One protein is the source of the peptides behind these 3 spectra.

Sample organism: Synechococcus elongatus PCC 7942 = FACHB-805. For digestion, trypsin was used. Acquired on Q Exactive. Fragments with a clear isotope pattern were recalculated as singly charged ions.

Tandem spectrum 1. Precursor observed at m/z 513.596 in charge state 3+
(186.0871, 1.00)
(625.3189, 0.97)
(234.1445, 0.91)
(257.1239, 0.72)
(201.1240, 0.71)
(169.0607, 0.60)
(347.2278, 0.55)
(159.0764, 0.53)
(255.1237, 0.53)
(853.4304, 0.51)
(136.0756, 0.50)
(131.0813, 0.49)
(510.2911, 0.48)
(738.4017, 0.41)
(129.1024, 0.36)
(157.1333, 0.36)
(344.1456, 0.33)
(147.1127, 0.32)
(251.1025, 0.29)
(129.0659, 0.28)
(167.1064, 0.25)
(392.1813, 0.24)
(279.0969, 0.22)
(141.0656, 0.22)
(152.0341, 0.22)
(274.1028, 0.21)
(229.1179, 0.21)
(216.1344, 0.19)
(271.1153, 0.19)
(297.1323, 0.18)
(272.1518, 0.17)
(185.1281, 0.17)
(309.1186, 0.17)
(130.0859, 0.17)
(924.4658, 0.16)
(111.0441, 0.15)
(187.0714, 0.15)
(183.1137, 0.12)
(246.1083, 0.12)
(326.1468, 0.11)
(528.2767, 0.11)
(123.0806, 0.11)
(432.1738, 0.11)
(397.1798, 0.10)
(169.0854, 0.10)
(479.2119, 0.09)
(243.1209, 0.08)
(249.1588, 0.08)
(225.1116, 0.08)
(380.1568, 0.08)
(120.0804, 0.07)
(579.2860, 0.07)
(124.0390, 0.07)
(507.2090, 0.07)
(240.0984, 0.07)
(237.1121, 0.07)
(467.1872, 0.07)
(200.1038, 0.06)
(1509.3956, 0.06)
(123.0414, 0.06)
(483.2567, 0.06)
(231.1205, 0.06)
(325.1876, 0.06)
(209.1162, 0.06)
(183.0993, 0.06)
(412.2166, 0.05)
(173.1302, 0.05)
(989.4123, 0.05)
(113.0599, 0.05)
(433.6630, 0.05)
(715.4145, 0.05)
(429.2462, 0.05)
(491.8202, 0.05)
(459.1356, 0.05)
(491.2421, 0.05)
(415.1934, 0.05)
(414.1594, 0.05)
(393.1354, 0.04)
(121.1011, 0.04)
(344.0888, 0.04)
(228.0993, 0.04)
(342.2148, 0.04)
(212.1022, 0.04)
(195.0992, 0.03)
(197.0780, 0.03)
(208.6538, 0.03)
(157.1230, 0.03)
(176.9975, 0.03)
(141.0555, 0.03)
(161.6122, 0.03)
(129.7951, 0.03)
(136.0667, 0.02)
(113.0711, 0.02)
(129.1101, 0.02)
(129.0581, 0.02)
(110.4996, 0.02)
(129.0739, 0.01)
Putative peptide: GQALSASADIDYLSK (0.99)
Peak assignments:
y1	147.1127
y2	234.1445
y3	347.2278
y4	510.2911
y5	625.3189
y6	738.4017
y7	853.4304
y8	924.4658
b2	186.0871
b3	257.1239
b6	528.2767
y1-H2O	129.1024
y1-NH3	130.0859
y2-H2O	216.1344
b2-NH3	169.0607
b3-NH3	240.0984
internal SA-CO	131.0813
internal SA-H2O	141.0656
internal AL-CO	157.1333
internal SA	159.0764
internal LS-CO	173.1302
internal LS-H2O	183.1137
internal AL	185.1281
internal AD	187.0714
internal QA	200.1038
internal LS	201.1240
internal SAS-H2O	228.0993
internal DI	229.1179
internal SAS	246.1083
internal DY-CO	251.1025
internal SAD	274.1028
internal DY	279.0969
internal DID	344.1456
internal IDY	392.1813
internal DYLS	479.2119
internal DIDY	507.2090
Y immonium	136.0756

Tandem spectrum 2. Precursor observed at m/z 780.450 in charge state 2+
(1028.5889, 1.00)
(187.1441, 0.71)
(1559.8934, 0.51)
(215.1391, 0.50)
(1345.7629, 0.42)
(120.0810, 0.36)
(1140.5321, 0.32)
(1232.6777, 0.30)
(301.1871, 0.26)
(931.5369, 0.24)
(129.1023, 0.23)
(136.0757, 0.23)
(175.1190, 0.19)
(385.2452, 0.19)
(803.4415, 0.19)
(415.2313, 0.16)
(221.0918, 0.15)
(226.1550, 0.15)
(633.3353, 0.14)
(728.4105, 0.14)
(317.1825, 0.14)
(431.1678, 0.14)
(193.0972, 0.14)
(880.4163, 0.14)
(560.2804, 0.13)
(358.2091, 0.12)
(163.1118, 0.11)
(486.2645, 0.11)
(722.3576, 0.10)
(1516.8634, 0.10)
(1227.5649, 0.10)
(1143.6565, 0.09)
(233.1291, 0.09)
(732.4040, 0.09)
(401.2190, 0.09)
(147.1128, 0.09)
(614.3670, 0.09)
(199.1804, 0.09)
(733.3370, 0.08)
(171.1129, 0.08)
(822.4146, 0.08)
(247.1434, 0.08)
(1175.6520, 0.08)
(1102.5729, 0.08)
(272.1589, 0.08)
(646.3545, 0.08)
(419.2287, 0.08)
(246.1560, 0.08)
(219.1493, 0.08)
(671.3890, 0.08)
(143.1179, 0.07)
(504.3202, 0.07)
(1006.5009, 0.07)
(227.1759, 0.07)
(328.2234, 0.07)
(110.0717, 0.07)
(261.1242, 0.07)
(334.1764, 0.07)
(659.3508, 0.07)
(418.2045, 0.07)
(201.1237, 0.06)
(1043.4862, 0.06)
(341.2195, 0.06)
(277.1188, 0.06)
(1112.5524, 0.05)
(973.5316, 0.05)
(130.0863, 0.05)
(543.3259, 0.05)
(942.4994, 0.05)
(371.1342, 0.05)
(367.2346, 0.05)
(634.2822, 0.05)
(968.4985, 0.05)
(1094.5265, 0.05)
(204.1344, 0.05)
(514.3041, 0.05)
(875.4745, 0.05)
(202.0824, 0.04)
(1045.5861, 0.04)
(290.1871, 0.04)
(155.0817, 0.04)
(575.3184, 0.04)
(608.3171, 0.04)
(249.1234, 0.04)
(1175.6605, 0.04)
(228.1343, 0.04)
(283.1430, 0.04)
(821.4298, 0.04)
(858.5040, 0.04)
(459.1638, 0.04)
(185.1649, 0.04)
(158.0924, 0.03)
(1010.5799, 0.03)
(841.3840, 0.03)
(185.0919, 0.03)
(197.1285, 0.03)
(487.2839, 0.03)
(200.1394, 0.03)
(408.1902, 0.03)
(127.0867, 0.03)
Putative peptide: TILGFPKAVFAGGPGK (0.99)
Peak assignments:
y1	147.1128
y2	204.1344
y3	301.1871
y4	358.2091
y5	415.2313
y6	486.2645
y7	633.3353
y8	732.4040
y9	803.4415
y10	931.5369
y11	1028.5889
y12	1175.6605
y13	1232.6777
y14	1345.7629
b2	215.1391
b3	328.2234
b4	385.2452
y1-H2O	129.1023
y1-NH3	130.0863
b2-H2O	197.1285
b4-H2O	367.2346
b5-H2O	514.3041
a2	187.1441
p	1559.8934
internal GP-CO	127.0867
internal LG-CO	143.1179
internal GP	155.0817
internal LG	171.1129
internal IL-CO	199.1804
internal KA	200.1394
internal VF-CO	219.1493
internal PK	226.1550
internal IL	227.1759
internal VF	247.1434
internal PKAVF	543.3259
internal PKAVFA	614.3670
F immonium	120.0810

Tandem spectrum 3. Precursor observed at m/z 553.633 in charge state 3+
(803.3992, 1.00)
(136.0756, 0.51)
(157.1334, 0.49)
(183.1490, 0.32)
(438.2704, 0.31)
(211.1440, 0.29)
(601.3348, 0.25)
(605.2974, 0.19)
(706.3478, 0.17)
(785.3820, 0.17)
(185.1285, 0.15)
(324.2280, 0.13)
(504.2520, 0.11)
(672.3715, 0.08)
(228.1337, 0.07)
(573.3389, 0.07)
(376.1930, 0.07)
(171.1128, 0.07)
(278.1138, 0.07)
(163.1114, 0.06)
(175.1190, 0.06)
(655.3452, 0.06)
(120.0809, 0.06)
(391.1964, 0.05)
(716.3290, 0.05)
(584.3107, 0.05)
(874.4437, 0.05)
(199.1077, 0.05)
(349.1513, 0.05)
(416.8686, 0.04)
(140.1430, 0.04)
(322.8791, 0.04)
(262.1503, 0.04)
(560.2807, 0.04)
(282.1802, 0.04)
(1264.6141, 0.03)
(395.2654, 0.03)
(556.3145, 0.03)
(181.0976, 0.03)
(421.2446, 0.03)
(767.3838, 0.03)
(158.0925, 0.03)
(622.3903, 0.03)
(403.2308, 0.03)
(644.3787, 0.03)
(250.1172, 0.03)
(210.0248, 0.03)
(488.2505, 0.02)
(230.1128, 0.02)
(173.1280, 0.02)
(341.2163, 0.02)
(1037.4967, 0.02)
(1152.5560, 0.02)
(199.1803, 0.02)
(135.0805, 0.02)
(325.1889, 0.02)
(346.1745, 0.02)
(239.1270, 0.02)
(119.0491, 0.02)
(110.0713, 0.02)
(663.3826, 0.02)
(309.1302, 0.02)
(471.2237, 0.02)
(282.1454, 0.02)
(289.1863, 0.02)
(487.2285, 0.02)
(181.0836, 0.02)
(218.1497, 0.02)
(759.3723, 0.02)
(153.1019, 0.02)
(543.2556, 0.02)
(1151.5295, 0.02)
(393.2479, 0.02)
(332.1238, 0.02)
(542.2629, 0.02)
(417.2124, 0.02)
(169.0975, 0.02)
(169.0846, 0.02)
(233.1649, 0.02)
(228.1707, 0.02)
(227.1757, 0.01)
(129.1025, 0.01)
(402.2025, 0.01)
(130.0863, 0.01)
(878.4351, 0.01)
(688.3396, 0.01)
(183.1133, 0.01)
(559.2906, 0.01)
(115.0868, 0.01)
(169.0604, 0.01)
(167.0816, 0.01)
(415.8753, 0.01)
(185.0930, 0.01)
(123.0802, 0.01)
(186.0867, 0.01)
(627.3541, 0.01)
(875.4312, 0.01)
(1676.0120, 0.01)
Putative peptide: ALPLLNYAPTTQNSR (0.99)
Peak assignments:
y1	175.1190
y2	262.1503
y3	376.1930
y4	504.2520
y5	605.2974
y6	706.3478
y7	803.3992
y7^2	402.2025
y8	874.4437
y9	1037.4967
y10	1151.5295
y11	1264.6141
b2	185.1285
b3	282.1802
b4	395.2654
b6	622.3903
y1-NH3	158.0925
y4-NH3	487.2285
y6-H2O	688.3396
y7-H2O	785.3820
a2	157.1334
internal AP	169.0975
internal PT-CO	171.1128
internal PT-H2O	181.0976
internal LP-CO	183.1490
internal PT	199.1077
internal LL-CO	199.1803
internal LP	211.1440
internal LL	227.1757
internal LN	228.1337
internal TQ	230.1128
internal NY-CO	250.1172
internal NY	278.1138
internal LPL	324.2280
internal LLN	341.2163
internal NYA	349.1513
internal LNY	391.1964
internal PLLN	438.2704
internal PLLNY	601.3348
internal PLLNYA	672.3715
Y immonium	136.0756

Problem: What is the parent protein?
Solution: Phycobilisome rod-core linker polypeptide (Synpcc7942_2030, Q31LK9).

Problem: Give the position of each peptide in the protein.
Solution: ALPLLNYAPTTQNSR (2-16), TILGFPKAVFAGGPGK (187-202), GQALSASADIDYLSK (230-244).

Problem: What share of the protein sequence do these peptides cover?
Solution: That is 46 of 250 residues, so 18%.